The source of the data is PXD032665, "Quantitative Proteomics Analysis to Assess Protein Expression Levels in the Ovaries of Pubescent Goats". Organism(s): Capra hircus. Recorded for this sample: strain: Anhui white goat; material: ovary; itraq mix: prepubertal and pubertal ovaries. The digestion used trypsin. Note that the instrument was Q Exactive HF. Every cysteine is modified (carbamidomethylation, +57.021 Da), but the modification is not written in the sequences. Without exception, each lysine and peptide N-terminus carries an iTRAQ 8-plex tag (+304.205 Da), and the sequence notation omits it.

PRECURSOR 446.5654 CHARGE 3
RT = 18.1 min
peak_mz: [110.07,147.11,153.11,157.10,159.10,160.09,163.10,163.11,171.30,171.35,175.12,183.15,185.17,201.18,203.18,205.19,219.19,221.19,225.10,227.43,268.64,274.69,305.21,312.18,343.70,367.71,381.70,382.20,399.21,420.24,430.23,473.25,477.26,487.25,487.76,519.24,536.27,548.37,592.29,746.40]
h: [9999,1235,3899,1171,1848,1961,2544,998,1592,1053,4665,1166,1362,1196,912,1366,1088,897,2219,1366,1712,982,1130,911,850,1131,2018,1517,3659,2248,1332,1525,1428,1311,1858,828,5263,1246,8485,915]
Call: DGDPLHSHR (high, 99%)
Modified residues: only the fixed ones
Error: -3.5 ppm
Matched intensity: 51%
Bonds covered: 7 of 8
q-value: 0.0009
From protein: AP-1 complex subunit gamma (AP1G2, A0A452FTZ7)
Organism: Capra hircus
Measured neutral mass: 1336.674 Da
What each peak is:
110.07,immonium H
175.12,y1
225.10,internal HS
268.64,y4++
312.18,y2
399.21,y3
420.24,b1
477.26,b2
519.24,y4-NH3
536.27,y4
592.29,b3
746.40,y6